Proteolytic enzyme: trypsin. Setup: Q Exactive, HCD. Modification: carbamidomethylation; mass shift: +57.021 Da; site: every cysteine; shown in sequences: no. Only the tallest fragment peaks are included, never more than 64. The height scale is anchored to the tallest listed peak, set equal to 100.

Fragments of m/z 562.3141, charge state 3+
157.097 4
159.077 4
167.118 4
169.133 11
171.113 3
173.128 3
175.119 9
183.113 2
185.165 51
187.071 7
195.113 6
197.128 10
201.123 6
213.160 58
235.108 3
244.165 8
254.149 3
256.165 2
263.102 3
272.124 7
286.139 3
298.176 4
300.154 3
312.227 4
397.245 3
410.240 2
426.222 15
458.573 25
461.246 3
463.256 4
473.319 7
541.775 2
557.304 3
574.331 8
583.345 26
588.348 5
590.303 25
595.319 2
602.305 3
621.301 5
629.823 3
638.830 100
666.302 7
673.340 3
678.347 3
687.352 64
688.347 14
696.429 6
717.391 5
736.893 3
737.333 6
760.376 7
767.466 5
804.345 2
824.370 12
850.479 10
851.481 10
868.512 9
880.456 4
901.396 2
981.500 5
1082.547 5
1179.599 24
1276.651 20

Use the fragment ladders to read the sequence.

The precursor's neutral mass is 1683.920 Da, given m/z 562.3141 and charge 3+.

y-ion series, C-terminus onward, starting at 19.018 (water plus a proton):
y1 175.119: +156.101 = R
y? 473.319: +298.200 = a gap, left open
y? 588.348: +115.029 = D
y? 717.391: +129.043 = E
y? 880.456: +163.065 = Y
y? 981.500: +101.044 = T
y? 1082.547: +101.047 = T
y? 1179.599: +97.052 = P
y? 1276.651: +97.052 = P
From the final y ion to the whole peptide (MH+): 408.28 = a gap, left open

Stepping through the b ions from the N-terminus, beginning from a proton (1.007):
b2 213.160: +212.153 = a gap (could be L/I + V, in either order)
b3 312.227: +99.067 = V

Between the cleavages of b 312.227 and y 1276.651, by the precursor mass: 97.06 = P

Combined: <gap 212.153>VPPPTTYED<gap 298.200>R. These steps give only the mass of each gap.

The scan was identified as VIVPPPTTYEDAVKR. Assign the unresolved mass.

212.153 Da is VI, whose residues add up to 212.152.
298.200 Da is AVK, whose residues add up to 298.200.
The whole peptide comes to 1683.920 Da, against 1683.920 measured.

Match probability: 99%
Labelled peaks:
159.077 internal DA-CO
167.118 internal PP-CO
169.133 internal VP-CO
171.113 internal AV
175.119 y1
185.165 a2
187.071 internal DA
195.113 internal PP
197.128 internal VP
213.160 b2
286.139 internal DAV
300.154 internal PTT
312.227 b3
458.573 y12(3+)
473.319 y4
541.775 y9(2+)
588.348 y5
590.303 y10(2+)
629.823 y11-H2O(2+)
638.830 y11(2+)
678.347 y12-H2O(2+)
687.352 y12(2+)
717.391 y6
736.893 y13(2+)
880.456 y7
981.500 y8
1082.547 y9
1179.599 y10
1276.651 y11